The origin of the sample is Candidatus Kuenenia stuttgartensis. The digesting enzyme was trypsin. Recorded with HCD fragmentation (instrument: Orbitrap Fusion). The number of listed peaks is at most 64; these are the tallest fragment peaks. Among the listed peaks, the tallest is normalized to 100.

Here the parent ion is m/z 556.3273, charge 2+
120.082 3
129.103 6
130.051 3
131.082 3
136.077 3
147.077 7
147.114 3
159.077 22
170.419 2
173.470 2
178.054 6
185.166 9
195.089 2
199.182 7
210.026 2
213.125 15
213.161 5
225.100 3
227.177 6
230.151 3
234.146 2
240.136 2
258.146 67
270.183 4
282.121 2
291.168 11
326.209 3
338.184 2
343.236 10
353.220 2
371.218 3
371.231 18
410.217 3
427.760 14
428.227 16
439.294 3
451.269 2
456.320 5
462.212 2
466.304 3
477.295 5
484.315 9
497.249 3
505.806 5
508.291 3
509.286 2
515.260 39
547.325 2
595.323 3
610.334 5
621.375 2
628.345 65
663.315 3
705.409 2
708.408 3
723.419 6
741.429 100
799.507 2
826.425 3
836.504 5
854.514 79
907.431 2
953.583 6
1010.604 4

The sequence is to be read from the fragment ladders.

From precursor m/z 556.3273 and charge 2+, the neutral mass comes to 1110.640 Da.

y ladder, read from the C-terminal end, beginning with water plus a proton (19.018):
y1 147.114: +128.096 = K
y2 234.146: +87.032 = S
y3 291.168: +57.022 = G
y4 428.227: +137.059 = H
y5 515.260: +87.033 = S
y6 628.345: +113.085 = L/I
y7 741.429: +113.084 = L/I
y8 854.514: +113.085 = L/I
y9 953.583: +99.069 = V
y10 1010.604: +57.021 = G
From the last y ion to the intact peptide (MH+): 101.04 = T

From the N-terminus, the b series, with one proton (1.007) as its origin:
b2 159.077: +158.070 = tentatively A + S, or G + T, order unknown
b3 258.146: +99.069 = V
b4 371.231: +113.085 = L/I
b5 484.315: +113.084 = L/I

The assignment is TGVILISHGSK, and calculation gives its mass as 1110.640 Da. Telling L from I takes more than these masses.

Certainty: confident
Fragment annotation: 129.103 y1-H2O; 131.082 a2; 147.114 y1; 159.077 b2; 185.166 int VI-CO; 195.089 int HG; 199.182 int IL-CO; 213.161 int VI; 225.100 int SH; 227.177 int IL; 230.151 a3; 234.146 y2; 240.136 b3-H2O; 258.146 b3; 270.183 int GVI; 282.121 int SHG; 291.168 y3; 338.184 int ISH; 343.236 a4; 353.220 b4-H2O; 371.218 y7++; 371.231 b4; 410.217 y4-H2O; 427.760 y8++; 428.227 y4; 451.269 int LISH; 456.320 a5; 466.304 b5-H2O; 477.295 y9++; 484.315 b5; 497.249 y5-H2O; 505.806 y10++; 515.260 y5; 547.325 prec-H2O++; 610.334 y6-H2O; 628.345 y6; 723.419 y7-H2O; 741.429 y7; 836.504 y8-H2O; 854.514 y8; 953.583 y9; 1010.604 y10